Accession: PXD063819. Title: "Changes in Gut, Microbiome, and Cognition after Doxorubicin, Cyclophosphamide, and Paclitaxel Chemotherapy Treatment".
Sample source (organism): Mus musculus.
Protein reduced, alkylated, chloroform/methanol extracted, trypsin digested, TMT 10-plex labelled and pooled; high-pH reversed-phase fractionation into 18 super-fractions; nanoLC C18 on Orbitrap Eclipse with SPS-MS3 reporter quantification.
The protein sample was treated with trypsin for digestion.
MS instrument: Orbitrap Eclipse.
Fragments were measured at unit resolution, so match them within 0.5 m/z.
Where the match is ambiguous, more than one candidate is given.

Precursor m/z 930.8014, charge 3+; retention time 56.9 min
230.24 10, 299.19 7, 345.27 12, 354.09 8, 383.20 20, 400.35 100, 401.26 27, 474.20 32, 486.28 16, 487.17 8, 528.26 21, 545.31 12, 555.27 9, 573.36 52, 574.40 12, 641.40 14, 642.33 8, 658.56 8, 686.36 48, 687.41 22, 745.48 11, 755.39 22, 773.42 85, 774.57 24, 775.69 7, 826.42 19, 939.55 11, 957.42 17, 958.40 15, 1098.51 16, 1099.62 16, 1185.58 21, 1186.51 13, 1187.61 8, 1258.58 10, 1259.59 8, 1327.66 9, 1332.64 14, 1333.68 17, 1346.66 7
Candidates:
#1 [TMT6plex]-DEVLSPSWDSLFSGSQGQLQPGAR (0.99)
PTMs: a TMT 6/10/11-plex tag on the N-terminus
Formula: C119[13C]4H189N32[15N]O41
Monoisotopic mass: 2789.3823 Da
Error: +0.0 ppm
Explained intensity: 84%
Protein match: Collagen alpha-1(XVIII) chain (Col18a1, P39061)
Protein positions: 1666-1689
Taxon: Mus musculus
Precursor neutral mass: 2789.382 Da
Order not fixed by the main ion series: P6-S7, W8-D9, S10-L11, G14-Q16, G17-Q18, P21-R24
Interpreted peaks:
230.24 10 unassigned, 299.19 7 unassigned, 345.27 12 b1, 354.09 8 unassigned, 383.20 20 y4-NH3, 400.35 100 y4, 401.26 27 y4 isotope, 474.20 32 b2, 486.28 16 unassigned, 487.17 8 unassigned, 528.26 21 y5, 545.31 12 a3, 555.27 9 b3-H2O, 573.36 52 b3, 574.40 12 b3 isotope, 641.40 14 y6, 642.33 8 y6 isotope, 658.56 8 unassigned, 686.36 48 b4, 687.41 22 b4 isotope, 745.48 11 a5, 755.39 22 b5-H2O, 773.42 85 b5, 774.57 24 b5 isotope, 775.69 7 unassigned, 826.42 19 y8, 939.55 11 b7-H2O, 957.42 17 b7, 958.40 15 unassigned, 1098.51 16 y11, 1099.62 16 unassigned, 1185.58 21 y12, 1186.51 13 y12 isotope, 1187.61 8 unassigned, 1258.58 10 b9, 1259.59 8 b9 isotope, 1327.66 9 b10-H2O, 1332.64 14 y13, 1333.68 17 unassigned, 1346.66 7 unassigned